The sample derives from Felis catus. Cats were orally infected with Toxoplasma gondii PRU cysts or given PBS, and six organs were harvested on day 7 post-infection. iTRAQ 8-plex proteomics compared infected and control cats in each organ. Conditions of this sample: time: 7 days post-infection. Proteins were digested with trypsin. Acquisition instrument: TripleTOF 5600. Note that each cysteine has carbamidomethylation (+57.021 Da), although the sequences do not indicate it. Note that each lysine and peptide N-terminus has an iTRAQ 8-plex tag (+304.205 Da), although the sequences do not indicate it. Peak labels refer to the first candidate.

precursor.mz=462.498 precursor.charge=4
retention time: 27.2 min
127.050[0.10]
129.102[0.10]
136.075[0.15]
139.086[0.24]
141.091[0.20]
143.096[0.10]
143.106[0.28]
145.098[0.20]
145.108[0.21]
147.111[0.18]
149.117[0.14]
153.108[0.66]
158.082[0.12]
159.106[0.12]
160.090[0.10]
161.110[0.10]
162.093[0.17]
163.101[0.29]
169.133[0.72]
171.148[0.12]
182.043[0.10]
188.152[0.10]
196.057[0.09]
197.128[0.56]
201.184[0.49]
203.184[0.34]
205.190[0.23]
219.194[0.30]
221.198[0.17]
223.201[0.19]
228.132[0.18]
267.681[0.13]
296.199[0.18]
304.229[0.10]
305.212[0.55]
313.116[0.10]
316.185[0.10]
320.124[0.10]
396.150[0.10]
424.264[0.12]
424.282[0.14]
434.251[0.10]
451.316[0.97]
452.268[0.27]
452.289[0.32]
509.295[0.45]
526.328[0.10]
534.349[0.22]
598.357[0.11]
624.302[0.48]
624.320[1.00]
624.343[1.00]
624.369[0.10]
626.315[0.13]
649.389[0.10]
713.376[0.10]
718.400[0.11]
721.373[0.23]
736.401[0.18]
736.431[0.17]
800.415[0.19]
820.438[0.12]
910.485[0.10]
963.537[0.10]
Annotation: {"451.316": "y1", "598.357": "y2", "713.376": "y3", "800.415": "y4", "452.289": "b1", "509.295": "b2", "624.320": "b3", "721.373": "b4", "820.438": "b5", "534.349": "y2-CH4SO", "963.537": "y6-CH4SO", "424.282": "a1", "305.212": "cleaved tag"}
Best hit: FGDPVVQSDM(ox)K (prob. 0.99)
Modifications: oxidation on M10; Explained intensity: 29%; Bonds covered: 9 of 10; Neutral mass: 1845.963 Da; Order taken from the database: V6-Q7